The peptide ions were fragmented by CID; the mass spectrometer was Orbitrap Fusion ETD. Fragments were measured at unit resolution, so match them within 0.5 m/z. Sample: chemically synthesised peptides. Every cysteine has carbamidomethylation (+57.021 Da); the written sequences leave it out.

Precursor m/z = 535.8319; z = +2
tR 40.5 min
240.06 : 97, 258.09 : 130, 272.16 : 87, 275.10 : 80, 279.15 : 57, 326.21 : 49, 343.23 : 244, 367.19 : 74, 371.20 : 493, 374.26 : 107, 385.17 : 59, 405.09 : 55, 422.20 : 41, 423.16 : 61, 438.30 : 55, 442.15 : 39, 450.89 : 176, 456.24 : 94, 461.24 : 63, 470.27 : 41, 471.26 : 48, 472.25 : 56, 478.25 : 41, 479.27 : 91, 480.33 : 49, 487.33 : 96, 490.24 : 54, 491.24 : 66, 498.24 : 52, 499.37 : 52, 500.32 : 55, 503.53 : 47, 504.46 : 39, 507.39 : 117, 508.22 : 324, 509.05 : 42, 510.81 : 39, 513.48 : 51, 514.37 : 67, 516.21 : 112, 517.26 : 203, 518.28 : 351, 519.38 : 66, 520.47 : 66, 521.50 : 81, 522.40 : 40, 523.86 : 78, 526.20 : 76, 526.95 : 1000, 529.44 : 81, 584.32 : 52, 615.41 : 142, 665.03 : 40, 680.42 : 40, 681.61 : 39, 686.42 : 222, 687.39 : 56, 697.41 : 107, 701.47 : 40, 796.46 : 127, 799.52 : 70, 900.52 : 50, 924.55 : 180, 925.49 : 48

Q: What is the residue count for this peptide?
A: 10 residues long.

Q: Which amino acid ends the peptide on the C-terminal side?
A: Lysine, symbol K.

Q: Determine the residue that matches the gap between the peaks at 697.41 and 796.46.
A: Delta = 99.05; match: valine (V) (residue mass 99.07).

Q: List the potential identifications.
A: GLTLAQLVQK, 99%

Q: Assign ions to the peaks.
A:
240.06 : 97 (?), 258.09 : 130 (y2-NH3), 272.16 : 87 (b3), 275.10 : 80 (y2), 279.15 : 57 (?), 326.21 : 49 (?), 343.23 : 244 (?), 367.19 : 74 (b4-H2O), 371.20 : 493 (?), 374.26 : 107 (y3), 385.17 : 59 (b4), 405.09 : 55 (?), 422.20 : 41 (?), 423.16 : 61 (?), 438.30 : 55 (b5-H2O), 442.15 : 39 (?), 450.89 : 176 (y8^2), 456.24 : 94 (b5), 461.24 : 63 (?), 470.27 : 41 (y4-NH3), 471.26 : 48 (?), 472.25 : 56 (?), 478.25 : 41 (?), 479.27 : 91 (?), 480.33 : 49 (?), 487.33 : 96 (y4), 490.24 : 54 (?), 491.24 : 66 (?), 498.24 : 52 (?), 499.37 : 52 (?), 500.32 : 55 (?), 503.53 : 47 (?), 504.46 : 39 (?), 507.39 : 117 (y9^2), 508.22 : 324 (?), 509.05 : 42 (?), 510.81 : 39 (?), 513.48 : 51 (?), 514.37 : 67 (?), 516.21 : 112 (?), 517.26 : 203 (?), 518.28 : 351 (?), 519.38 : 66 (?), 520.47 : 66 (?), 521.50 : 81 (?), 522.40 : 40 (?), 523.86 : 78 (?), 526.20 : 76 (?), 526.95 : 1000 (precursor-H2O^2), 529.44 : 81 (?), 584.32 : 52 (b6), 615.41 : 142 (y5), 665.03 : 40 (?), 680.42 : 40 (b7-NH3), 681.61 : 39 (?), 686.42 : 222 (y6), 687.39 : 56 (y6 isotope), 697.41 : 107 (b7), 701.47 : 40 (?), 796.46 : 127 (b8), 799.52 : 70 (y7), 900.52 : 50 (y8), 924.55 : 180 (b9), 925.49 : 48 (b9 isotope)

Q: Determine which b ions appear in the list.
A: b3, b4, b5, b6, b7, b8 and b9.

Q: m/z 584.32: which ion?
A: For m/z 584.32, the assignment is b6: the first 6 residues (GLTLAQ), charge 1+.

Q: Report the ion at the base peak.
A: The ion observed at m/z 526.95 is precursor-H2O^2. It represents the whole peptide after loss of water.

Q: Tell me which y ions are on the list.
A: y2, y3, y4, y5, y6, y7, y8 and y9.